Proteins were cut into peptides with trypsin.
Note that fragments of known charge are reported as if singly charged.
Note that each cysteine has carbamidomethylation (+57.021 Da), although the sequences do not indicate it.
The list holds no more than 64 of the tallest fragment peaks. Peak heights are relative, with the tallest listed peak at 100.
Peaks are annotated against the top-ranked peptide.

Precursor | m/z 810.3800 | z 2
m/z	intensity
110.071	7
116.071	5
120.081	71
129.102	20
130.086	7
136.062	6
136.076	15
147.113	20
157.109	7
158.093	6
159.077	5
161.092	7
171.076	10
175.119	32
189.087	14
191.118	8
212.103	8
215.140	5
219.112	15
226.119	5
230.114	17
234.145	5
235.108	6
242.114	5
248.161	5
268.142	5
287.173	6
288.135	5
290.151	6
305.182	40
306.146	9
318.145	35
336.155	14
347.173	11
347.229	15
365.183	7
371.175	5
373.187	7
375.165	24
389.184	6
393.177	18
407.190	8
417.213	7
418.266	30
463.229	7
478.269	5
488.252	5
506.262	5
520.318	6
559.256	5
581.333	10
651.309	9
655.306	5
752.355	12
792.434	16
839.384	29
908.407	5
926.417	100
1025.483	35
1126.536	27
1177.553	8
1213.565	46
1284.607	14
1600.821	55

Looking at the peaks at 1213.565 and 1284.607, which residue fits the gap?
The gap comes to 71.042. The residue that fits is alanine (A), residue mass 71.037.

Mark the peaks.
imm. F = 120.08; y1-H2O = 157.11; y1-NH3 = 158.09; int. AS = 159.08; a2 = 161.09; b2-H2O = 171.08; y1 = 175.12; b2 = 189.09; int. FA-CO = 191.12; int. FA = 219.11; int. SF = 235.11; int. SFA-H2O = 288.14; int. SFA = 306.15; b3-H2O = 318.15; b3 = 336.16; b4-H2O = 389.18; int. SFAS = 393.18; b4 = 407.19; y4 = 463.23; y6 = 651.31; y7 = 752.36; y8 = 839.38; y9-H2O = 908.41; y9 = 926.42; y10 = 1025.48; y11 = 1126.54; y12 = 1213.57; y13 = 1284.61

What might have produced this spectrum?
- TSFASTVSSTSTSSNR (prob. 0.99)

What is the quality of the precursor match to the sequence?
Error +1.2 ppm vs. calculated m/z 810.3790.